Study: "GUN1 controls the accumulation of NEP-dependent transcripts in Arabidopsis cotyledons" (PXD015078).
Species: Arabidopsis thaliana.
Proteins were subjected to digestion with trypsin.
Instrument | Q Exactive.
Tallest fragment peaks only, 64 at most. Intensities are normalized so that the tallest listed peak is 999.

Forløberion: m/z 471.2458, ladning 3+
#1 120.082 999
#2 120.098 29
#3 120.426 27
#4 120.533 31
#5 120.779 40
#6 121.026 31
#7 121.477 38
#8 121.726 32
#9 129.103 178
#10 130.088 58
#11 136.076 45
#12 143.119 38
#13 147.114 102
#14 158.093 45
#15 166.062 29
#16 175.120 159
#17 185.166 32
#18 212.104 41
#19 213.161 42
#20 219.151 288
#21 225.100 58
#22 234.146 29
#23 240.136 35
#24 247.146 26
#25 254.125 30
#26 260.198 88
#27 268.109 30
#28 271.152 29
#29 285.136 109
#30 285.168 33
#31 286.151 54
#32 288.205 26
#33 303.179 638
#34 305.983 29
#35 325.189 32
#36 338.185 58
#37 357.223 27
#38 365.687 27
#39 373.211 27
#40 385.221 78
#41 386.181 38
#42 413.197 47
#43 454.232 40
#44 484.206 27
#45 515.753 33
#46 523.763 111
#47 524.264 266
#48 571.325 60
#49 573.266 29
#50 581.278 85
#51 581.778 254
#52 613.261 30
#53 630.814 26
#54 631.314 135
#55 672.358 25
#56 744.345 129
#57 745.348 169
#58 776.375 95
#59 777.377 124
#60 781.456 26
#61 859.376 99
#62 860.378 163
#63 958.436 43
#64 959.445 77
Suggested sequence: FHQMSPISHISK (near certain, 99%)
Molecular formula: C63H98N18O17S; Calculated monoisotopic mass: 1410.7078 Da; Observed mass: 1410.716 Da
Interpreted peaks:
120.082  imm. F
129.103  y1-H2O
285.136  b2
147.114  y1
581.278  b10-NH3^2+
571.325  y5
338.185  ISH internal
130.088  y1-NH3
413.197  b3
613.261  b5-H2O
234.146  y2
781.456  y7